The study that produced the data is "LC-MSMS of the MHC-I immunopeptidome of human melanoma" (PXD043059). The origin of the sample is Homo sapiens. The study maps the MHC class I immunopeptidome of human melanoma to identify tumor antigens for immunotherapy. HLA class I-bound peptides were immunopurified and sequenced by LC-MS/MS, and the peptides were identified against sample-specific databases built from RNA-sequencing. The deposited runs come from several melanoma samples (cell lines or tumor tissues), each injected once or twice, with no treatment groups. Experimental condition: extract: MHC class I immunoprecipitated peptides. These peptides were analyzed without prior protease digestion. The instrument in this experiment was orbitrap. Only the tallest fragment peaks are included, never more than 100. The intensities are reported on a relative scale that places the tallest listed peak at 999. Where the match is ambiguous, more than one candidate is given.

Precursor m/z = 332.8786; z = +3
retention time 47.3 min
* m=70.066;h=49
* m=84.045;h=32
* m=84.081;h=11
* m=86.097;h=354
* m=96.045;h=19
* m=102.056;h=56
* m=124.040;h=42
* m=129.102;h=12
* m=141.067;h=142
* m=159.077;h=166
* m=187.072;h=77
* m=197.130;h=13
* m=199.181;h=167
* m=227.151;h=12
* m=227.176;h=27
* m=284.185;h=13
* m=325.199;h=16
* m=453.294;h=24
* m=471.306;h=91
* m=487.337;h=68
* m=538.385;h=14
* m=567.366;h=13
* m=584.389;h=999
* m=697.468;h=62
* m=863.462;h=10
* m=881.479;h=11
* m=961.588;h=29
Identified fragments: y5 584.389; Imm-L/I 86.097; internal LL-CO 199.181; a2 159.077; b2 187.072; y4 487.337; y6 697.468; Imm-E 102.056; Imm-P 70.066; Imm-E-H2O 84.045; internal LL 227.176; internal PARK 453.294; internal PAR 325.199; y5-NH3++ 284.185; y5-NH3 567.366; Imm-K-NH3 84.081
Likeliest peptide: GELLPARKI
Estimated confidence: 99%
Modified residues: none
Molecular formula: C45H81N13O12
Monoisotopic mass: 995.6128 Da
Explained intensity: 84%
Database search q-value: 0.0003
Protein's organism: Homo sapiens